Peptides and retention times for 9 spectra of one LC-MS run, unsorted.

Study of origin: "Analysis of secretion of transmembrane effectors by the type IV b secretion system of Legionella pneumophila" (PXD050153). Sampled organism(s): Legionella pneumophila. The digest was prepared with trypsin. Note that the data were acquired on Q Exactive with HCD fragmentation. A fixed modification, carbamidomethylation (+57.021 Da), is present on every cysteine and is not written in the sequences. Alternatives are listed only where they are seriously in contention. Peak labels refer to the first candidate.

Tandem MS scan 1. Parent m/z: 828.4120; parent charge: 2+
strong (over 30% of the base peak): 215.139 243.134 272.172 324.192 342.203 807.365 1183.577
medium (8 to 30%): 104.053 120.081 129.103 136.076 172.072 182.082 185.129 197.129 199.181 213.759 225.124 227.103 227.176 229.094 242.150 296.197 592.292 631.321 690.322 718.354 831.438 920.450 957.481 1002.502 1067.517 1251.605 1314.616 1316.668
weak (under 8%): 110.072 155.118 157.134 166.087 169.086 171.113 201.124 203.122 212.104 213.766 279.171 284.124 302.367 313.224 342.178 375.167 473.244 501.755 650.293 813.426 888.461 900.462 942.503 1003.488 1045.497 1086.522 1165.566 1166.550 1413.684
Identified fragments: y1+ +Y = 182.08, y6+ = 690.32, y8+ +PL = 900.46, y9+ +G = 957.48, y10+ +E = 1086.52, y11+ +P = 1183.58, y11++ = 592.29, y12+ +M = 1314.62, y13+ +V = 1413.68, b2+ +EI = 243.13, b3+ +V = 342.20, b4+ +M = 473.24, y11-H2O+ = 1165.57, y11-NH3+ = 1166.55, b2-H2O+ = 225.12, b3-H2O+ = 324.19, a2+ = 215.14, int IG = 171.11, int GN = 172.07, int SI = 201.12, int PE = 227.10, int PEG = 284.12, int PEGPLH = 631.32, imm(M) = 104.05, imm(H) = 110.07, imm(Y) = 136.08
Peptide matches:
* EIVMPEGPLHSIGNY, 99%
RT: 39.4 min

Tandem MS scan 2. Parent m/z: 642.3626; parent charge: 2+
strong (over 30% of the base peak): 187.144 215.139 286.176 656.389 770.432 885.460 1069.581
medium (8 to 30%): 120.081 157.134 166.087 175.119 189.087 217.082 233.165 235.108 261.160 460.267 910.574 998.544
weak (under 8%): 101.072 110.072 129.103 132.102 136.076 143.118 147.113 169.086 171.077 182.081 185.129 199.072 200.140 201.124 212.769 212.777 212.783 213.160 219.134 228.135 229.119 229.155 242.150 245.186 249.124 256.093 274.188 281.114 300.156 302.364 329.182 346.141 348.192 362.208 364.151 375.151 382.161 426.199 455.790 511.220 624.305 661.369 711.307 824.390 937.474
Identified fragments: y1+ +R = 175.12, y2+ +V = 274.19, y3+ +W = 460.27, y5+ +PV = 656.39, y6+ +N = 770.43, y7+ +D = 885.46, y8+ +I = 998.54, y9+ +A = 1069.58, b2+ +TL = 215.14, b3+ +A = 286.18, a2+ = 187.14, int LA-CO = 157.13, int LA = 185.13, int ID-CO = 201.12, int ID = 229.12, int AID = 300.16, int DNPV = 426.20
Peptide matches:
* TLAIDNPVWVR, 99%
RT: 36.0 min

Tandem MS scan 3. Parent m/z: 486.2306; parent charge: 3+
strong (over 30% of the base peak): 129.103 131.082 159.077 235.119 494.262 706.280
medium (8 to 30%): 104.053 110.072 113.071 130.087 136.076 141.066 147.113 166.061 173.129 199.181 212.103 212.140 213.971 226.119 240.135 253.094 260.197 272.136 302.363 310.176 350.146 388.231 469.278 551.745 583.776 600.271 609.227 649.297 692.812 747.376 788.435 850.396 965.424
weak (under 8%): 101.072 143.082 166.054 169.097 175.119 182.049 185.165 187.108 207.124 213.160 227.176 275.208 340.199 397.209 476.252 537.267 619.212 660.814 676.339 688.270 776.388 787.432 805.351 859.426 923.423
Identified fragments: y1+ +K = 147.11, y2+ +Y = 310.18, y3+ +S = 397.21, y4+ +P = 494.26, y8+ = 850.40, y9+ +D = 965.42, y10++ +H = 551.75, y11++ +P = 600.27, b2+ +GT = 159.08, y1-H2O+ = 129.10, y1-NH3+ = 130.09, y4-H2O+ = 476.25, b2-H2O+ = 141.07, b3-H2O+ = 240.14, a2+ = 131.08, int PH-CO = 207.12, int PH = 235.12, int HD = 253.09, int PHD = 350.15, imm(H) = 110.07, imm(Y) = 136.08
Peptide matches:
* GTVPHDGPSN(deam)PSYK, 95%
RT: 11.2 min

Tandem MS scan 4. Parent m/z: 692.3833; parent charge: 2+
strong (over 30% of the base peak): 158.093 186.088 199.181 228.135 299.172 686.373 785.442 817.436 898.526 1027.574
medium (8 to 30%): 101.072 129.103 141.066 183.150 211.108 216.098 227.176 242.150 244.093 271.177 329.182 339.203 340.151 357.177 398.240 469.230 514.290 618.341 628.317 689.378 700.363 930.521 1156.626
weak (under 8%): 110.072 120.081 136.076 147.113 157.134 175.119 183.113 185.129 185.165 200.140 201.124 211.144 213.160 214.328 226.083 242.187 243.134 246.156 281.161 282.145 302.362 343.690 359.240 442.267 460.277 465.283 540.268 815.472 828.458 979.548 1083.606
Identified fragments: y1+ +R = 175.12, y2+ +A = 246.16, y3+ +I = 359.24, y5+ +CV = 618.34, y6+ +A = 689.38, y7+ +Q = 817.44, y8+ +I = 930.52, y9+ +P = 1027.57, y9++ = 514.29, y10+ +E = 1156.63, b2+ +IN = 228.14, b3+ +E = 357.18, y1-NH3+ = 158.09, b2-NH3+ = 211.11, b3-NH3+ = 340.15, a2+ = 200.14, a3+ = 329.18, int PIQ = 339.20, imm(Q) = 101.07
Peptide matches:
* INEPIQACVIAR, 90%
RT: 26.2 min

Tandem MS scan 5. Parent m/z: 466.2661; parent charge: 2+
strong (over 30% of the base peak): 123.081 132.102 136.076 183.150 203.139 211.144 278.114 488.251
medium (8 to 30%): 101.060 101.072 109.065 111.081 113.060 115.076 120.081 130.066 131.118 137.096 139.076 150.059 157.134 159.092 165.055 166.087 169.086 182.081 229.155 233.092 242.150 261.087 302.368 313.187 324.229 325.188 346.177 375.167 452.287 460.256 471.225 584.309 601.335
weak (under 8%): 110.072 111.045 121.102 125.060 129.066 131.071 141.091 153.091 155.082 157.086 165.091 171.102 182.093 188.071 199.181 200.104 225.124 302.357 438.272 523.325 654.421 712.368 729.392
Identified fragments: y1+ +L = 132.10, y2+ +A = 203.14, y6+ = 654.42, b2+ +YN = 278.11, b3+ +P = 375.17, b4+ +L = 488.25, b5+ +I = 601.34, b6+ +Q = 729.39, y3-H2O+ = 313.19, b2-NH3+ = 261.09, b4-NH3+ = 471.23, b5-NH3+ = 584.31, b6-NH3+ = 712.37, a4+ = 460.26, int PLI = 324.23, int NPL = 325.19, int NPLI = 438.27, int PLIQ = 452.29, int PLIQA = 523.33, imm(Q) = 101.07, imm(Y) = 136.08
Peptide matches:
* YNPLIQAL, 99%
RT: 44.0 min

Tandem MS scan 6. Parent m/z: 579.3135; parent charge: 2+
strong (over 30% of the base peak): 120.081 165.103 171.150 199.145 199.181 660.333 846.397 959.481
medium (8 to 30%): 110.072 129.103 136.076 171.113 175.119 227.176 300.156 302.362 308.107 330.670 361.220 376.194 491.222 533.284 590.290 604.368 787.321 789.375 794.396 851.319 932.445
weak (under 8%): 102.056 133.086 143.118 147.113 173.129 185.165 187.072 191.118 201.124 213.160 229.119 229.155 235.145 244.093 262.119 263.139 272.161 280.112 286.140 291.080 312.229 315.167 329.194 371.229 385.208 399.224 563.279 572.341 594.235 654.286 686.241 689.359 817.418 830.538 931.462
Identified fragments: y1+ +R = 175.12, y3+ +SV = 361.22, y5+ +SD = 563.28, y6+ +P = 660.33, y6++ = 330.67, y7+ +E = 789.38, y8+ +G = 846.40, y9+ +L = 959.48, b2+ +VV = 199.15, b3+ +L = 312.23, a2+ = 171.15, int LG-CO = 143.12, int LG = 171.11, int VL-CO = 185.17, int GE = 187.07, int VL = 213.16, int LGE = 300.16, int VLGE = 399.22, imm(E) = 102.06
Peptide matches:
* VVLGEPSDSVR, 99%
RT: 18.8 min

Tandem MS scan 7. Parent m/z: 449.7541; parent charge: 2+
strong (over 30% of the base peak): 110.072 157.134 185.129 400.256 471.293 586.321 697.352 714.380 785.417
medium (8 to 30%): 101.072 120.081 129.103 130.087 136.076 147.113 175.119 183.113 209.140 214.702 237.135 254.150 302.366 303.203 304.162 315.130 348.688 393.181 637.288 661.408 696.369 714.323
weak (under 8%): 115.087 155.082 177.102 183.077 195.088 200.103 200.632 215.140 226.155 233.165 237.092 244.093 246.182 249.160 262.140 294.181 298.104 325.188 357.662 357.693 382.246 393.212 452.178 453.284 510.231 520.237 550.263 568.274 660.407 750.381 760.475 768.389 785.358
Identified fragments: y1+ +K = 147.11, y2+ +V = 246.18, y3+ +G = 303.20, y4+ +P = 400.26, y4++ = 200.63, y5+ +A = 471.29, y6+ +N(deam) = 586.32, y7+ +Q = 714.38, y7++ = 357.69, y8+ +A = 785.42, y8++ = 393.21, b2+ +IA = 185.13, y1-H2O+ = 129.10, y1-NH3+ = 130.09, y4-H2O+ = 382.25, y7-NH3+ = 697.35, y8-NH3+ = 768.39, a2+ = 157.13, int PG = 155.08, int AQ = 200.10, int QN(deam) = 244.09, int PGV = 254.15, int AQN(deam) = 315.13, int APGV = 325.19, imm(Q) = 101.07
Peptide matches:
* IAQN(deam)APGVK, 99%
RT: 10.6 min

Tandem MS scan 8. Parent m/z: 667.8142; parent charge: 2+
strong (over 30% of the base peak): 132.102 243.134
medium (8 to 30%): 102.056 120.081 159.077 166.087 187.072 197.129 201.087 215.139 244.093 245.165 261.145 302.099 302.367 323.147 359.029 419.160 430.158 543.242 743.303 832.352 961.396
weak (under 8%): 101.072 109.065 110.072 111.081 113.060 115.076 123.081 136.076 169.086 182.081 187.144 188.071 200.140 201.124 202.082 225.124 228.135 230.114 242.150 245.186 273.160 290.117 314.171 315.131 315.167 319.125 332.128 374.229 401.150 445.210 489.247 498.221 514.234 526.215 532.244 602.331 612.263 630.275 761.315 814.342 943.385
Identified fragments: y1+ +L = 132.10, y2+ +E = 261.15, y3+ +I = 374.23, b2+ +DA = 187.07, b3+ +D = 302.10, b4+ +Q = 430.16, b5+ +L = 543.24, b6+ +S = 630.28, b7+ +M = 761.32, b8+ +A = 832.35, b9+ +E = 961.40, y2-H2O+ = 243.13, b5-NH3+ = 526.22, b6-H2O+ = 612.26, b7-H2O+ = 743.30, b8-H2O+ = 814.34, b9-H2O+ = 943.39, a2+ = 159.08, int AE = 201.09, int LS = 201.12, int QL = 242.15, int DQ = 244.09, int SMA = 290.12, int AEI = 314.17, int ADQ = 315.13, int MAE = 332.13, int SMAE = 419.16, int MAEI = 445.21, imm(Q) = 101.07, imm(E) = 102.06
Peptide matches:
* DADQLSMAEIEL, 99%
RT: 47.7 min

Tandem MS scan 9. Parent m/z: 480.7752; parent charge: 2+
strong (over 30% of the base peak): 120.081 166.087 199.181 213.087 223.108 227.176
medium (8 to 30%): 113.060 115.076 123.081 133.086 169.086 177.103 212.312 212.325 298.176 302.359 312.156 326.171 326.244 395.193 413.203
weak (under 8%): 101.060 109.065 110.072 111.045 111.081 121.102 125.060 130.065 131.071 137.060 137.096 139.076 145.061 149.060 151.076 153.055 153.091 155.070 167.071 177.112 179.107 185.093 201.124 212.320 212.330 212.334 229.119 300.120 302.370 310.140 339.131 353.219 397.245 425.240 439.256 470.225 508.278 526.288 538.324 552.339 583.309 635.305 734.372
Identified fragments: y1+ +F = 166.09, y2+ +G = 223.11, y3+ +S = 310.14, y6+ +PDI = 635.31, y7+ +V = 734.37, b2+ +II = 227.18, b3+ +V = 326.24, b5+ +PD = 538.32, a2+ = 199.18, int SG = 145.06, int PD-CO = 185.09, int IS = 201.12, int PD = 213.09, int DI = 229.12, int VPD = 312.16, int PDI = 326.17, int PDIS = 413.20, int IVPD = 425.24, int PDISG = 470.23, imm(F) = 120.08
Peptide matches:
* IIVPDISGF, 99%
RT: 48.9 min